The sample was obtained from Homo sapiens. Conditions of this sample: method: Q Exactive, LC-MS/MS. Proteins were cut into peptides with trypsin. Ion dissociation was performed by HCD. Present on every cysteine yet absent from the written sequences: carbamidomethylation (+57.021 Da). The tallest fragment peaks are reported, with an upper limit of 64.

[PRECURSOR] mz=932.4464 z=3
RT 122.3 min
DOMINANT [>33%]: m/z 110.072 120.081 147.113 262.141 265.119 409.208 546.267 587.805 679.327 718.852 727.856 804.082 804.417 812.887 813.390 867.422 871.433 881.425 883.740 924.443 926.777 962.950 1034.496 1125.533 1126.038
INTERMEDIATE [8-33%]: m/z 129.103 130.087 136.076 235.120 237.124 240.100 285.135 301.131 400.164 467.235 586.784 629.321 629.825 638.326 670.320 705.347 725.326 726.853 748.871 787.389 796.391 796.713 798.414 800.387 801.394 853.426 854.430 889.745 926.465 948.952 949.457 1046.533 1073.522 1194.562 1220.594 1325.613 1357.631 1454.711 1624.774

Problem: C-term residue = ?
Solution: Lysine, K.

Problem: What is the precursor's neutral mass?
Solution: M = (m/z − 1.00728) × 3 = 2794.317 Da.

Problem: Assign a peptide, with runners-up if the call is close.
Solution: [Gln->pyro-Glu]-QQESLARHLQTYGEHYPLDHFDK
Match probability: 0.99
Alternatives: none in contention

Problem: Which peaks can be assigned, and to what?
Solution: 147.113 [y1] | 262.141 [y2] | 409.208 [y3] | 546.267 [y4] | 871.433 [y7] | 1034.496 [y8] | 1357.631 [y11] | 240.100 [b2] | 796.391 [b7] | 467.235 [b8(2+)] | 1046.533 [b9] | 587.805 [b10(2+)] | 638.326 [b11(2+)] | 1624.774 [b14] | 812.887 [b14(2+)] | 881.425 [b15(2+)] | 962.950 [b16(2+)] | 1125.533 [b19(2+)] | 129.103 [y1-H2O] | 130.087 [y1-NH3] | 265.119 [y4-NH3(2+)] | 853.426 [y7-H2O] | 670.320 [y11-H2O(2+)] | 629.321 [b11-H2O(2+)] | 926.777 [precursor-NH3(3+)] | 285.135 [int HF] | 301.131 [int HY] | 400.164 [int DHF] | 725.326 [int PLDHFD] | 110.072 [immonium H] | 120.081 [immonium F] | 136.076 [immonium Y] | 629.825 [b11-H2O(2+) 13C] | 813.390 [b14(2+) 13C] | 854.430 [y7-H2O 13C] | 1126.038 [b19(2+) 13C]

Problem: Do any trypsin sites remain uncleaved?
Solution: The count is 1, after R7.